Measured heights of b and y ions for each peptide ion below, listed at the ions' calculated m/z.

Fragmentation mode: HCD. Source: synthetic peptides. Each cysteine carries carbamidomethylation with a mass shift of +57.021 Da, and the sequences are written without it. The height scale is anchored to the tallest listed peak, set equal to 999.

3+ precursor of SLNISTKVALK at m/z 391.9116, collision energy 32
```text
147.11; 350 y1
201.12; 225 b2
260.20; 112 y2
315.17; 75 b3
331.23; 212 y3
373.74; 137 y7(2+)
430.30; 237 y4
543.85; 25 y10(2+)
558.40; 112 y5
659.45; 162 y6
746.48; 999 y7
859.56; 75 y8
```

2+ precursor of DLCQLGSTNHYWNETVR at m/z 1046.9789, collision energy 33
```text
175.12; 470 y1
229.12; 470 b2
274.19; 141 y2
375.24; 388 y3
389.15; 905 b3
504.28; 235 y4
517.21; 447 b4
552.76; 82 y8(2+)
609.79; 59 y9(2+)
618.32; 529 y5
630.29; 235 b5
687.31; 94 b6
703.83; 94 y11(2+)
732.34; 341 y12(2+)
774.35; 47 b7
788.88; 353 y13(2+)
804.40; 999 y6
852.91; 94 y14(2+)
932.92; 341 y15(2+)
967.46; 881 y7
989.47; 165 y16(2+)
1104.52; 517 y8
1126.49; 118 b10
1218.57; 329 y9
1289.56; 71 b11
1319.61; 212 y10
1406.64; 165 y11
1463.67; 505 y12
1576.75; 71 y13
```

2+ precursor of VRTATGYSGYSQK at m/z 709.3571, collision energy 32
```text
147.11; 579 y1
256.18; 170 b2
275.17; 280 y2
357.22; 60 b3
362.20; 749 y3
375.20; 20 b7(2+)
418.72; 20 b8(2+)
428.26; 100 b4
447.23; 70 b9(2+)
525.27; 110 y4
528.76; 20 b10(2+)
529.31; 140 b5
572.28; 170 b11(2+)
582.29; 210 y5
586.33; 120 b6
636.30; 10 b12(2+)
659.82; 60 y12(2+)
669.32; 260 y6
749.39; 490 b7
832.38; 50 y7
836.43; 320 b8
889.41; 140 y8
893.45; 999 b9
990.45; 130 y9
1056.51; 929 b10
1061.49; 90 y10
1143.54; 709 b11
1162.54; 250 y11
1271.60; 539 b12
```

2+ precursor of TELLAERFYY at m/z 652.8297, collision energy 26
```text
182.08; 589 y1
231.10; 999 b2
344.18; 709 b3
345.14; 140 y2
407.23; 50 b7(2+)
457.27; 110 b4
537.78; 70 y8(2+)
648.31; 120 y4
777.36; 260 y5
813.45; 110 b7
848.39; 939 y6
960.51; 270 b8
961.48; 749 y7
1074.56; 559 y8
1123.58; 250 b9
```

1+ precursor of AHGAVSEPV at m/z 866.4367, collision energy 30
```text
209.10; 410 b2
215.14; 290 y2
266.12; 230 b3
337.16; 649 b4
436.23; 999 b5
523.26; 380 b6
652.30; 839 b7
```

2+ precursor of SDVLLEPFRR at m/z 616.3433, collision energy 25
```text
175.12; 90 y1
302.13; 80 b3
409.24; 20 y6(2+)
415.22; 70 b4
465.78; 30 y7(2+)
515.31; 999 y8(2+)
528.30; 50 b5
575.34; 150 y4
657.35; 50 b6
704.38; 40 y5
817.47; 30 y6
930.55; 10 y7
1057.57; 70 b9
```

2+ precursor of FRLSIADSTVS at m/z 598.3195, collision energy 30
```text
106.05; 91 y1
205.12; 307 y2
304.18; 57 b2
306.17; 11 y3
344.71; 57 b6(2+)
402.22; 431 b7(2+)
417.26; 23 b3
445.74; 91 b8(2+)
496.26; 23 b9(2+)
504.29; 68 b4
617.38; 216 b5
688.41; 307 b6
803.44; 534 b7
890.47; 216 b8
991.52; 999 b9
1090.59; 57 b10
```

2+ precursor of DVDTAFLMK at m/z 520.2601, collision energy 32
```text
147.11; 120 y1
215.10; 380 b2
278.15; 210 y2
330.13; 60 b3
391.24; 170 y3
431.18; 20 b4
538.31; 150 y4
609.34; 150 y5
710.39; 240 y6
825.42; 999 y7
```

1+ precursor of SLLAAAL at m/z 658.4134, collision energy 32
```text
201.12; 589 b2
203.14; 190 y2
314.21; 999 b3
385.24; 529 b4
456.28; 290 b5
527.32; 130 b6
```